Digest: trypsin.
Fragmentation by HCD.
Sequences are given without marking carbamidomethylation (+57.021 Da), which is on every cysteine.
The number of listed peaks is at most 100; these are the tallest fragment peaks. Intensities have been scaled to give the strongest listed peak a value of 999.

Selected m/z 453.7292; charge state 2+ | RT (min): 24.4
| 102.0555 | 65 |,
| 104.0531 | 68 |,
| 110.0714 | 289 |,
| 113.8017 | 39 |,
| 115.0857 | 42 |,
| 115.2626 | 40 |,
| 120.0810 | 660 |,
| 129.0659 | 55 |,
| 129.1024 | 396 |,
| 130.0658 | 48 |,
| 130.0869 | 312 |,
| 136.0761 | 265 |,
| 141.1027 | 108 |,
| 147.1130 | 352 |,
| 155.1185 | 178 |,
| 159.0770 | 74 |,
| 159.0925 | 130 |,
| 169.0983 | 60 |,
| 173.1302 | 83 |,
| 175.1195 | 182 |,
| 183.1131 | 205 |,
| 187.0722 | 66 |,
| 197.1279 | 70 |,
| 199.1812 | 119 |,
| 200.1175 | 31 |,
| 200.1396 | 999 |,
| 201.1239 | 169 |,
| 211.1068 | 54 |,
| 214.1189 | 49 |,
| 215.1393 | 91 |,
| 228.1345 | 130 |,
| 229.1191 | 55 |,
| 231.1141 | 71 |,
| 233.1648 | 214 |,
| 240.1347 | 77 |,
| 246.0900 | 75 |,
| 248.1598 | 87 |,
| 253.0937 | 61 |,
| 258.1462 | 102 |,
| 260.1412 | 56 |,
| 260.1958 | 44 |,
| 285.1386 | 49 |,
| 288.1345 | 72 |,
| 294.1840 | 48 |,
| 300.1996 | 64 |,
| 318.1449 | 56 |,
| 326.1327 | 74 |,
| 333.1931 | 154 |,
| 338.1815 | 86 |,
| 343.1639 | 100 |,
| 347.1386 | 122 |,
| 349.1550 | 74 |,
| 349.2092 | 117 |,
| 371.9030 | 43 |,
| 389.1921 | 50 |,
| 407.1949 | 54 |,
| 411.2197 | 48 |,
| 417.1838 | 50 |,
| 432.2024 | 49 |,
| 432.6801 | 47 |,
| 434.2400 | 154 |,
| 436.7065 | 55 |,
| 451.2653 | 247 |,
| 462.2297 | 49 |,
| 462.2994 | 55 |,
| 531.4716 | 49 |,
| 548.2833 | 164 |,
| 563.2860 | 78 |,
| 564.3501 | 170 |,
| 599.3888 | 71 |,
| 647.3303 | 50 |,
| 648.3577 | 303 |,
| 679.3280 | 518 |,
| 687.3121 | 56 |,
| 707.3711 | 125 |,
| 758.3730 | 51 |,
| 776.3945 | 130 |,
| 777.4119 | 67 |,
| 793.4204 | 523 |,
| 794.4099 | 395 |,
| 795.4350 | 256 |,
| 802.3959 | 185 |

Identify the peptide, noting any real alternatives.
#1 NIMNTWK, probability 0.98

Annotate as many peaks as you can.
147.1130 -> y1 +K, 333.1931 -> y2 +W, 434.2400 -> y3 +T, 548.2833 -> y4 +N, 679.3280 -> y5 +M, 228.1345 -> b2 +NI, 129.1024 -> y1-H2O, 130.0869 -> y1-NH3, 211.1068 -> b2-NH3, 200.1396 -> a2, 347.1386 -> MNT internal, 104.0531 -> imm. M, 159.0925 -> imm. W

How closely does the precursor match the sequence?
+1.0 ppm, based on a calculated m/z of 453.7287.

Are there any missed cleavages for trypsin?
No.

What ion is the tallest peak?
m/z: 200.1396 | Ion: a2 | Description: the first 2 residues (NI), charge 1+, minus CO